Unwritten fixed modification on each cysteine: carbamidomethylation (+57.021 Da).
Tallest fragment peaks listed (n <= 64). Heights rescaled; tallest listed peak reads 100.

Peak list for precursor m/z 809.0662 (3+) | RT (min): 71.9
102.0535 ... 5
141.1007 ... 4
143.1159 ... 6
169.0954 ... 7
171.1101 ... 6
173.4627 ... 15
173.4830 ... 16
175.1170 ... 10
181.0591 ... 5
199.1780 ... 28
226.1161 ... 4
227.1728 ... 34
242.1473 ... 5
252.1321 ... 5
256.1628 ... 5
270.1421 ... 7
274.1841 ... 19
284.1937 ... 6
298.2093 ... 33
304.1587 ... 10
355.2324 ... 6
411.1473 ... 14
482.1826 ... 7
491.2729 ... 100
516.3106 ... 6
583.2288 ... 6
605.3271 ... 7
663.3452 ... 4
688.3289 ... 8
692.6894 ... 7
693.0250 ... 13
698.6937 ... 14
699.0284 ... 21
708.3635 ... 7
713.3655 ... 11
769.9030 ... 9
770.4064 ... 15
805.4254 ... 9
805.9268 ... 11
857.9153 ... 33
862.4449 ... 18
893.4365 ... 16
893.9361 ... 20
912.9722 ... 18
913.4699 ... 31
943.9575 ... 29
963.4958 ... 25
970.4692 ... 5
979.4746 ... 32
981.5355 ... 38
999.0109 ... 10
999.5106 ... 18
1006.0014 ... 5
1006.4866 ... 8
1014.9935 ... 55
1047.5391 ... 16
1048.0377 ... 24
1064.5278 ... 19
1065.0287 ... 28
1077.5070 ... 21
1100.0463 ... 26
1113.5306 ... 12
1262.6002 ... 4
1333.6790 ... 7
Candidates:
  ESDPATTNALTDLDPPRDLEVR (very high)
Molecular formula: C101H165N29O40 | Calculated mass: 2424.1769 Da | Precursor mass error: -0.0 ppm | Explained intensity: 47% | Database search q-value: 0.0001 | Measured neutral mass: 2424.177 Da
Explained peaks:
102.0535 ... 5 a1
141.1007 ... 4 ?
143.1159 ... 6 ?
169.0954 ... 7 ?
171.1101 ... 6 ?
173.4627 ... 15 ?
173.4830 ... 16 ?
175.1170 ... 10 y1
181.0591 ... 5 ?
199.1780 ... 28 ?
226.1161 ... 4 ?
227.1728 ... 34 ?
242.1473 ... 5 ?
252.1321 ... 5 internal PAT-H2O
256.1628 ... 5 ?
270.1421 ... 7 internal PAT
274.1841 ... 19 y2
284.1937 ... 6 ?
298.2093 ... 33 ?
304.1587 ... 10 ?
355.2324 ... 6 ?
411.1473 ... 14 b4-H2O
482.1826 ... 7 b5-H2O
491.2729 ... 100 y8^2
516.3106 ... 6 y4
583.2288 ... 6 b6-H2O
605.3271 ... 7 y10^2
663.3452 ... 4 ?
688.3289 ... 8 ?
692.6894 ... 7 ?
693.0250 ... 13 ?
698.6937 ... 14 y19^3
699.0284 ... 21 y19^3 iso1
708.3635 ... 7 internal PPRDLE
713.3655 ... 11 y12^2
769.9030 ... 9 y13^2
770.4064 ... 15 y6-NH3
805.4254 ... 9 y14^2
805.9268 ... 11 y14^2 iso1
857.9153 ... 33 ?
862.4449 ... 18 y15^2
893.4365 ... 16 ?
893.9361 ... 20 ?
912.9722 ... 18 y16^2
913.4699 ... 31 y16^2 iso1
943.9575 ... 29 ?
963.4958 ... 25 y17^2
970.4692 ... 5 ?
979.4746 ... 32 ?
981.5355 ... 38 y8
999.0109 ... 10 y18^2
999.5106 ... 18 y18^2 iso1
1006.0014 ... 5 ?
1006.4866 ... 8 ?
1014.9935 ... 55 ?
1047.5391 ... 16 y19^2
1048.0377 ... 24 y19^2 iso1
1064.5278 ... 19 ?
1065.0287 ... 28 ?
1077.5070 ... 21 ?
1100.0463 ... 26 ?
1113.5306 ... 12 ?
1262.6002 ... 4 ?
1333.6790 ... 7 ?

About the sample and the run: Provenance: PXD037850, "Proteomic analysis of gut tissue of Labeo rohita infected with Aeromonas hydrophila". Organism(s): Labeo rohita. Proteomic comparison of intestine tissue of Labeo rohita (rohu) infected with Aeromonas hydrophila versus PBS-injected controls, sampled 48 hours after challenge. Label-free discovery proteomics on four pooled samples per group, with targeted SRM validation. Sample conditions: material: intestine tissue; treatment: vehicle (PBS injection); time: 48 hours post infection. Protease: trypsin. MS instrument: Orbitrap Fusion | fragmentation: HCD.